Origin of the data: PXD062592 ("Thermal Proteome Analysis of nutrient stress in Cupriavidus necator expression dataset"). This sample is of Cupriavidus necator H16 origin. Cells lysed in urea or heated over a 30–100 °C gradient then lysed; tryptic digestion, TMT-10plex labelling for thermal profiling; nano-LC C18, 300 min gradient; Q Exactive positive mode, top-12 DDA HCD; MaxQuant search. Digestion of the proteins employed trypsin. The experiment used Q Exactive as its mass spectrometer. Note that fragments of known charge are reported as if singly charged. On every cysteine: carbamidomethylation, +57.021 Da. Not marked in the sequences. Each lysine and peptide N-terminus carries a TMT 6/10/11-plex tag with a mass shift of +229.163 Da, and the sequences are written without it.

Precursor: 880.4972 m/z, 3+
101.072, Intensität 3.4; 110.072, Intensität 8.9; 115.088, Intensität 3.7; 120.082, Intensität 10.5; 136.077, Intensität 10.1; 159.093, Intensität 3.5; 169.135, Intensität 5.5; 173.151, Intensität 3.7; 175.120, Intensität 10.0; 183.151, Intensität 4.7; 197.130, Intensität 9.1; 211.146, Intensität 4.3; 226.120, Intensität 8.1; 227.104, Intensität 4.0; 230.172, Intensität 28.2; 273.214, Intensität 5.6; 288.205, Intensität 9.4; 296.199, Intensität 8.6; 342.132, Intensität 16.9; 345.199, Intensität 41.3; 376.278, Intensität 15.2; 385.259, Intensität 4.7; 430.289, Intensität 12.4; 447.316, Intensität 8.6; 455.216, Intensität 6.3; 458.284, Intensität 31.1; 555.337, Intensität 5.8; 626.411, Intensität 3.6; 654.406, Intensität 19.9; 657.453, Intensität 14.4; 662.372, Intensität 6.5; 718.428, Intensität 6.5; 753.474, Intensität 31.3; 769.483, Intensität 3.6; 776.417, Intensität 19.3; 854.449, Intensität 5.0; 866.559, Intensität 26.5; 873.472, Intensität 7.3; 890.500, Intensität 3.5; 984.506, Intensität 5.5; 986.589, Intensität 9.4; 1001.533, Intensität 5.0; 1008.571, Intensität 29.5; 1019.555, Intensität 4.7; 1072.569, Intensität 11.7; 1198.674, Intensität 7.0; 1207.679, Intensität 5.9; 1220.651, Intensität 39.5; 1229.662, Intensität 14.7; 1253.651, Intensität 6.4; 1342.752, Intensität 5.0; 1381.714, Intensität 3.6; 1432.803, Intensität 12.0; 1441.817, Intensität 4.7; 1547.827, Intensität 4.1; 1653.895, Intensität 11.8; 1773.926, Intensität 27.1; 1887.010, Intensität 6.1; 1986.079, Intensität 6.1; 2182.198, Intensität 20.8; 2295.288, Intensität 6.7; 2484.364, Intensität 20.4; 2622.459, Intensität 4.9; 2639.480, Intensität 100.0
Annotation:
mz,ion
376.278,y1 +K
447.316,y2 +A
657.453,y4 +PL
986.589,y8
1198.674,y10 +PD
1547.827,y13 +D[Cation:Na]LV
1773.926,y15 +PE
1887.010,y16 +L
1986.079,y17 +V
2182.198,y19 +PV
2295.288,y20 +L
345.199,b1 +D
458.284,b2 +L
555.337,b3 +P
654.406,b4 +V
753.474,b5 +V
866.559,b6 +L
1229.662,b9 +PED[Cation:Na]
1342.752,b10 +L
1441.817,b11 +V
1653.895,b13 +PD
430.289,a2
626.411,a4
2639.480,p
169.135,PV-CO internal
183.151,LP-CO internal
197.130,PV internal
211.146,LP internal
227.104,PE internal
296.199,PVV internal
230.172,whole tag
Best match: DLPVVLPEDLVPDGTGNPLAK + a sodium ion in place of a proton (+21.982 Da) (site open), 0.90
Source protein: Leucine--tRNA ligase (leuS, Q0K707); Taxon: Cupriavidus necator; Neutral mass: 2638.470 Da